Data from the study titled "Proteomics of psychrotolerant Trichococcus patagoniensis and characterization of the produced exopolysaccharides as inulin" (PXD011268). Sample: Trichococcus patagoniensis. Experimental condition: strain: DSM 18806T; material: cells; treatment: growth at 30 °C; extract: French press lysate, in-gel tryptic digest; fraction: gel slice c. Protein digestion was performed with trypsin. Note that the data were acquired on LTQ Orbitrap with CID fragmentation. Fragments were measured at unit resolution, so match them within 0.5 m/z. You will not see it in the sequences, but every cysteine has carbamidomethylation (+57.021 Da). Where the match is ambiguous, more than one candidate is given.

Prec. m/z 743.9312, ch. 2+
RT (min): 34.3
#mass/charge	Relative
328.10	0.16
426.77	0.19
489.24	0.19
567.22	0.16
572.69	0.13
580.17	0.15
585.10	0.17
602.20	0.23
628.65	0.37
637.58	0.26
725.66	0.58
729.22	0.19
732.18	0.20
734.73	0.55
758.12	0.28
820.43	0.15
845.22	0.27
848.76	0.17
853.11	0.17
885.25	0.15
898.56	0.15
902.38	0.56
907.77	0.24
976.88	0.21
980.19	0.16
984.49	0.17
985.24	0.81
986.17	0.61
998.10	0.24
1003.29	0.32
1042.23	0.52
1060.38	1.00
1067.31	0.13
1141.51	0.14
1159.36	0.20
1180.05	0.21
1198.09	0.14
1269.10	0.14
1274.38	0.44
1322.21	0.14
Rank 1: VIDVGTGSGVLSIAAK
P(correct): 0.99
Modifications: none | Formula: C65H115N17O22 | Precursor mass error: +5.1 ppm | Share of listed intensity explained: 53% | Cleavages seen: 9 of 15 | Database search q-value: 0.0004 | Protein: Ribosomal protein L11 methyltransferase (prmA, A0A2T5IKE9) | Residues: 179-194 | Organism: Trichococcus patagoniensis
Labelled peaks: 1060.38 -> y12, 902.38 -> y10, 734.73 -> precursor-H2O^2+, 1274.38 -> y14, 1003.29 -> y11, 758.12 -> y8, 845.22 -> y9, 637.58 -> y14^2+, 998.10 -> b11, 602.20 -> y6, 1159.36 -> y13, 729.22 -> b8, 489.24 -> y5, 426.77 -> b4, 585.10 -> b6, 980.19 -> b11-H2O, 567.22 -> b6-H2O, 328.10 -> b3, 580.17 -> y13^2+, 885.25 -> b10, 1067.31 -> b12-H2O